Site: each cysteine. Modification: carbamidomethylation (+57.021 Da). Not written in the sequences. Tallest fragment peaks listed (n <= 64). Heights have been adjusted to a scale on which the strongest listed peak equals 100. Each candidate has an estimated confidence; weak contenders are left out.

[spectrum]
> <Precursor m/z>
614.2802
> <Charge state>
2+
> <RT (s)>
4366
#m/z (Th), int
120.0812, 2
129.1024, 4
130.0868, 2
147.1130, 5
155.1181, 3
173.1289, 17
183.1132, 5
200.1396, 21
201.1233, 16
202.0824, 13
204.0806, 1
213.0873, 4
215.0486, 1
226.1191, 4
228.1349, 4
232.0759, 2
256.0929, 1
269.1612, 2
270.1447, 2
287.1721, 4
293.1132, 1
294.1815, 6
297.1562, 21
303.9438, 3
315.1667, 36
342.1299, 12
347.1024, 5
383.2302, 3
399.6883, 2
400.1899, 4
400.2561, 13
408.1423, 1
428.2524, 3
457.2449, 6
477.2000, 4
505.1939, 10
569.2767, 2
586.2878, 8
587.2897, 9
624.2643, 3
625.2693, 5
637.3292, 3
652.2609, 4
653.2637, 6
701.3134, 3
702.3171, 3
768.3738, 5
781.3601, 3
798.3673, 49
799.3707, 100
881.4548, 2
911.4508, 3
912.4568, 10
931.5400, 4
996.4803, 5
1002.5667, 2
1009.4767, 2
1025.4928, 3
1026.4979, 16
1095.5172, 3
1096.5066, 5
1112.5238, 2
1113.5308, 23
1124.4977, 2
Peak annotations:
- 637.3292: y5
- 768.3738: y6
- 881.4548: y7
- 996.4803: y8
- 232.0759: b2
- 347.1024: b3
- 204.0806: a2
Match: ACDIMAEVYR
Confidence in the match: 90%
Precursor error: +2.8 ppm
Explained intensity: 4%
Organism: Mus musculus
Order taken from the database: A1-C2, A6-R10
Another precursor seems to contribute: ISNIPDEYFK (2+), giving y1 147.1130, b2 201.1233, y2 294.1815, b3 315.1667, b4 428.2524, y3 457.2449, y4 586.2878, y5 701.3134, y6 798.3673, y7 911.4508, y8 1025.4928, y9 1112.5238

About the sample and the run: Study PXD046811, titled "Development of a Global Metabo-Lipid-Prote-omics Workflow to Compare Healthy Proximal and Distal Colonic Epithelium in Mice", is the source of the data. This sample is of Mus musculus origin. Sample details: genotype: wild type; health: healthy. The protease used was trypsin. The instrument in this experiment was Q Exactive HF-X; ions were fragmented by HCD.